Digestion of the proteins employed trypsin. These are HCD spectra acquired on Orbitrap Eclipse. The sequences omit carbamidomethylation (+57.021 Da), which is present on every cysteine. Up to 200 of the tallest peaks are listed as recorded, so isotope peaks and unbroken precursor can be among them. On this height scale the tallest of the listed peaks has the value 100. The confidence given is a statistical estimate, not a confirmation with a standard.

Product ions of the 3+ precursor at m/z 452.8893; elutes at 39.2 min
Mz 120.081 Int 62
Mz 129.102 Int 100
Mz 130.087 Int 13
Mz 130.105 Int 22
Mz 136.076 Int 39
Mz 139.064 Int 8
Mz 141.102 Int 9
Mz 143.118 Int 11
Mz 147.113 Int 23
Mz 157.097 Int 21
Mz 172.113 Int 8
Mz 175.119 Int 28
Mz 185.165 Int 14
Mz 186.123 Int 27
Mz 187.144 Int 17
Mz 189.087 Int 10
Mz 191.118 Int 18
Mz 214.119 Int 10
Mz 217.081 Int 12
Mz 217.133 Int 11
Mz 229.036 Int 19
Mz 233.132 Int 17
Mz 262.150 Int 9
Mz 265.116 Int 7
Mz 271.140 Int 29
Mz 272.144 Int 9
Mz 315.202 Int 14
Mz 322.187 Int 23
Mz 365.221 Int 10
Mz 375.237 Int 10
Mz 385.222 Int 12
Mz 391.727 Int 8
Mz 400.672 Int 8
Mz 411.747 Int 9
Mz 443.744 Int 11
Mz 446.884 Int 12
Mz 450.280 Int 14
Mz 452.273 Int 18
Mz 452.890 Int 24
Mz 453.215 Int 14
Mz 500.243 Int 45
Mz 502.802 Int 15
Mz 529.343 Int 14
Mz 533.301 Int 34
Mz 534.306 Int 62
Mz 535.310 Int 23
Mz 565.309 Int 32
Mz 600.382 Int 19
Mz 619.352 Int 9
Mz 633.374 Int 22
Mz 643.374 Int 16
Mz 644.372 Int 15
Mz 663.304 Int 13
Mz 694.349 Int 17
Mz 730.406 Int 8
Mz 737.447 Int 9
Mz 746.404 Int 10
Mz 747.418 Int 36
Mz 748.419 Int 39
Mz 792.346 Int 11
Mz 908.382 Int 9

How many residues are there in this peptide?
10 residues long.

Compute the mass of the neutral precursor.
By the relation M = (m/z − 1.00728) × 3, M is 1355.646 Da.

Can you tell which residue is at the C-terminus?
Arginine, symbol R.

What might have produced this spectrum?
DRLDYEDKFR
Chance of being right: 99%

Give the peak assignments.
F immonium = 120.081, Y immonium = 136.076, y1 = 175.119, y3-NH3++ = 217.133, y2 = 322.187, b3 = 385.222, precursor-H2O+++ = 446.884, y3 = 450.280, precursor+++ = 452.890, b4 = 500.243, y4 = 565.309, b5 = 663.304, y5 = 694.349, b6 = 792.346

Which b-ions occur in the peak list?
b3, b4, b5 and b6.